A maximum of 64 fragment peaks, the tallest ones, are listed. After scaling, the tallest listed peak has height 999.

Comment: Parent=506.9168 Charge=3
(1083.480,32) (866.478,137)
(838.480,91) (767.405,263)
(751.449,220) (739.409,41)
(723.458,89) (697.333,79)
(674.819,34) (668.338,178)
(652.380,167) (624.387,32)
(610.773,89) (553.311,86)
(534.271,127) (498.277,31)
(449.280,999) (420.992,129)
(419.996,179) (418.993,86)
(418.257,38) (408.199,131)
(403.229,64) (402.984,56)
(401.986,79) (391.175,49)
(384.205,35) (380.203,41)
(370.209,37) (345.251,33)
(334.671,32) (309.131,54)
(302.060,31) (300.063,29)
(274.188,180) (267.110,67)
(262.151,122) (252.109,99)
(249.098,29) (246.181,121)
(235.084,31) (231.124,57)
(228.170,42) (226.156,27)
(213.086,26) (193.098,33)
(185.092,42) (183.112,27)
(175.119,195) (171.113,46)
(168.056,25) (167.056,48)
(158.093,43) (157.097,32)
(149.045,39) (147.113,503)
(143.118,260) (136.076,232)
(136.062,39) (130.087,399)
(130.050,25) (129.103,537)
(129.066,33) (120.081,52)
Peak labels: 136.076 imm. Y, 143.118 a2, 158.093 y1-NH3, 171.113 b2, 175.119 y1, 274.188 y2, 403.229 y3, 418.257 b4-H2O, 534.271 y4, 610.773 y9(2+), 674.819 y10(2+), 697.333 y5, 1083.480 y8
Candidate peptides: {"AVKHEQEYMEVR": "99%"}
Chemical formula: C65H103N19O21S
Monoisotopic mass: 1517.7297 Da
Error: -0.7 ppm
Intensity explained: 20%
Bonds covered: 8 of 11
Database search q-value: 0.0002
Protein match: Transmembrane emp24 domain-containing protein 2 (Tmed2, Q9R0Q3)
Observed mass: 1517.729 Da
Termini: one end was not made by the enzyme
Order taken from the database: A1-V2, E5-E7

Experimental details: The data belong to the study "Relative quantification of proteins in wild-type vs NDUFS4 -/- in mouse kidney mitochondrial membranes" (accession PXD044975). The sample under study is from Mus musculus. Sample conditions: material: kidney mitochondrial membranes; genotype: wild type; health: healthy; time: age 4-5 weeks. The enzyme used for digestion was trypsin. Setup: Q Exactive HF, HCD.